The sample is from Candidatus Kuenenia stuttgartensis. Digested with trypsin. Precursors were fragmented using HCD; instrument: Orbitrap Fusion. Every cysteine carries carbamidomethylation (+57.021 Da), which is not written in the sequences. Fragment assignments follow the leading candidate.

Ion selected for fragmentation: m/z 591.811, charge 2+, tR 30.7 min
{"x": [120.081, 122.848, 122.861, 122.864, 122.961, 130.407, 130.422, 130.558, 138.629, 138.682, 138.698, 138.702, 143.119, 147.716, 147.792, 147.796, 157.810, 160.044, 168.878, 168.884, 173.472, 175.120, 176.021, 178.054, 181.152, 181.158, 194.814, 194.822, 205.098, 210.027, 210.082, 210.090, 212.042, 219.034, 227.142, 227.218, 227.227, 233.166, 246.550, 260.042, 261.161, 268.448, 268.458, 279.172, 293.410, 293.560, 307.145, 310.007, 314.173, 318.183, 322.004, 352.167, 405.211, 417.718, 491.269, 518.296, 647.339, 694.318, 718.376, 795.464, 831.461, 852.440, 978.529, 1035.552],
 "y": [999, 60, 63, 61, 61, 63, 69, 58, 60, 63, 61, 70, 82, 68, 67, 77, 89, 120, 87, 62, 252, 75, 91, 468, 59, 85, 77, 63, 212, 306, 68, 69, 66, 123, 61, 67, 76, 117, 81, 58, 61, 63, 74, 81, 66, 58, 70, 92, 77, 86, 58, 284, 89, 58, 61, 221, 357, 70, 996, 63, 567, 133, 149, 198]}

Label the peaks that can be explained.
120.081 (F immonium) | 718.376 (y6+) | 831.461 (y7+) | 647.339 (y5+) | 352.167 (b3+) | 518.296 (y4+) | 205.098 (b2+) | 1035.552 (y9+) | 978.529 (y8+) | 233.166 (internal FL-CO) | 405.211 (y3+) | 318.183 (internal GFL) | 314.173 (internal LAE) | 175.120 (y1+) | 261.161 (internal FL)

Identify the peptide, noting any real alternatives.
FGFLAEITER
Estimated confidence: 0.99

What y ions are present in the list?
y1, y3, y4, y5, y6, y7, y8 and y9.